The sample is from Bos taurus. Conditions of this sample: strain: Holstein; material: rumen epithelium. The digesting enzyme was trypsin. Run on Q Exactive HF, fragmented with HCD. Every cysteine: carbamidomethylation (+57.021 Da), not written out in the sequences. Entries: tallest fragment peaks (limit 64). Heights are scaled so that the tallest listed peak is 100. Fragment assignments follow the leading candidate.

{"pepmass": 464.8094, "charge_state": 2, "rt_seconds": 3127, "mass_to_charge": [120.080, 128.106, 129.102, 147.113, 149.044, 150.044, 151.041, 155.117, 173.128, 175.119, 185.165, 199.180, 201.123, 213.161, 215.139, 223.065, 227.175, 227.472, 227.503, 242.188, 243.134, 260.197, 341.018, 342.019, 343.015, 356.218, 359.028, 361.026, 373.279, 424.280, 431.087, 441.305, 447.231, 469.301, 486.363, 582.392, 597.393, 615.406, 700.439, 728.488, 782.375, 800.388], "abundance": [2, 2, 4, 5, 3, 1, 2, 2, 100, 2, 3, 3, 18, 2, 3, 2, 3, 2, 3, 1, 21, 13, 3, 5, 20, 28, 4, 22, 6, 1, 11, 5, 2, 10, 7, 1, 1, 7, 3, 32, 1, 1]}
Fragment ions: 129.102 y1-H2O, 147.113 y1, 173.128 a2, 185.165 internal-VL-CO, 199.180 internal-LI-CO, 201.123 b2, 213.161 internal-VL, 215.139 internal-LE-CO, 227.175 internal-LI, 242.188 y2-H2O, 243.134 internal-LE, 260.197 y2, 356.218 internal-LEL, 373.279 y3, 469.301 internal-LELI, 486.363 y4, 597.393 y5-H2O, 615.406 y5, 728.488 y6
Interpretation: TVLELILK (confidence 99%)
PTMs: none
Formula: C44H81N9O12
Monoisotopic mass: 927.6005 Da
Error: +4.1 ppm
Bonds covered: 6 of 7
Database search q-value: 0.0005